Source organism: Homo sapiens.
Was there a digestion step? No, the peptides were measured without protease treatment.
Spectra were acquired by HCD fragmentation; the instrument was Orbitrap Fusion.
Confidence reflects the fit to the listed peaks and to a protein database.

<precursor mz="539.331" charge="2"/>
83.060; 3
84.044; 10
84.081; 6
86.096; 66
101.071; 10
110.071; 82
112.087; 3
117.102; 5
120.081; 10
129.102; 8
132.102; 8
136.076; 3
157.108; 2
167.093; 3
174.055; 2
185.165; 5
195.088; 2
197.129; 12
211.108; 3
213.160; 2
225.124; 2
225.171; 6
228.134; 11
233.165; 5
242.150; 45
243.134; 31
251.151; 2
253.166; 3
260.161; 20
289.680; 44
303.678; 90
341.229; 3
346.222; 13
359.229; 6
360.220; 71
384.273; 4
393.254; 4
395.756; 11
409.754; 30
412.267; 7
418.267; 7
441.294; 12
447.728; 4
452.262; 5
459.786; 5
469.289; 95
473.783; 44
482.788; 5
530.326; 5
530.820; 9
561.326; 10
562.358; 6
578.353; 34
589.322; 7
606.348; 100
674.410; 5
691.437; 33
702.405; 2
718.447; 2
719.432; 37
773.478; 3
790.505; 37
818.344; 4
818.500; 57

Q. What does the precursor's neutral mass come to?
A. Neutral mass: 1076.647 Da; formula: (m/z − 1.00728) × 2.

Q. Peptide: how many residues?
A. 10 amino acid residues.

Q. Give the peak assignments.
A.
b6: 606.348
b5: 469.289
b6++: 303.678
immonium H: 110.071
b7++: 360.220
immonium L/I: 86.096
b8: 818.500
y2-H2O: 242.150
b9++: 473.783
a8: 790.505
b7: 719.432
a6: 578.353
a7: 691.437
y2-NH3: 243.134
b8++: 409.754
y2: 260.161
a5: 441.294
int. VQ: 228.134
immonium Q: 101.071
immonium Q-NH3: 84.044
precursor-NH3++: 530.820
y1: 132.102
b6-NH3: 589.322
b4: 412.267
y3: 359.229
int. LV-CO: 185.165
precursor-H2O++: 530.326
b5-NH3: 452.262
a4: 384.273
b2-NH3: 253.166
int. GH-CO: 167.093
immonium R-NH3: 112.087
b3: 341.229
int. LV: 213.160
b7-NH3: 702.405
int. GH: 195.088
int. HL: 251.151

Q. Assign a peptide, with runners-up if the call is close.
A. RLAAGHLVQL
Posterior probability: 0.99

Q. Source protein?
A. Lanosterol 14-alpha demethylase (CYP51A1, Q16850), residues 51 to 60.